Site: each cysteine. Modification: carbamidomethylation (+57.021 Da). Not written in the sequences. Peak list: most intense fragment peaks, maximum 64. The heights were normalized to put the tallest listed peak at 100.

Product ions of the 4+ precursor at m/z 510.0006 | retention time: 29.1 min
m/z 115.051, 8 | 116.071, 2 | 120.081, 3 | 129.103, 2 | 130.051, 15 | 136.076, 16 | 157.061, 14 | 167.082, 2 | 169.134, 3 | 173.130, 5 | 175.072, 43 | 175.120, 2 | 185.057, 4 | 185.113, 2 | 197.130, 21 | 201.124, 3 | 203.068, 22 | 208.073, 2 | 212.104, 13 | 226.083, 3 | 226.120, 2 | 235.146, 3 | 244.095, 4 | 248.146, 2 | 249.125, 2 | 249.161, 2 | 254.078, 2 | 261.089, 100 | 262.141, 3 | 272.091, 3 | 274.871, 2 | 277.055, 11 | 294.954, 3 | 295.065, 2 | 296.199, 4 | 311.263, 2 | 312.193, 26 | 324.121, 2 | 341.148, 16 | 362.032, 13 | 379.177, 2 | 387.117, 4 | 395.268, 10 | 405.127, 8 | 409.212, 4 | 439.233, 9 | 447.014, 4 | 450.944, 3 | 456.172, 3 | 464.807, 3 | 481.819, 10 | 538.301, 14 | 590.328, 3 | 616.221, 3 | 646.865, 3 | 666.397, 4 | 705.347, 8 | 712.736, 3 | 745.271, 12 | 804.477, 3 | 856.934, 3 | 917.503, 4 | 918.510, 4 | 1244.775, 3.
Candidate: DSSDPNELYVNHKVYTR, 99%
Modified residues: none | Molecular formula: C88H133N25O31 | Calculated mass: 2035.9599 Da | Mass error: +6.5 ppm | Share of listed intensity explained: 34% | Observed mass: 2035.973 Da | Residues whose order the peaks leave open: D1-S2, S3-D4, P5-N6, Y9-V10, N11-H12, Y15-T16
Identified fragments: 136.076 imm. Y, 175.072 a2, 175.120 y1, 185.057 b2-H2O, 203.068 b2, 272.091 b3-H2O, 341.148 int. PNE, 387.117 b4-H2O, 405.127 b4, 439.233 y3, 456.172 int. DPNE, 538.301 y4, 590.328 y9^2+, 616.221 b6, 646.865 y10^2+, 666.397 y5, 745.271 b7, 917.503 y7, 918.510 y7 isotope

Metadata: This one is from Homo sapiens. Proteolytic enzyme: trypsin. Fragmentation technique: HCD.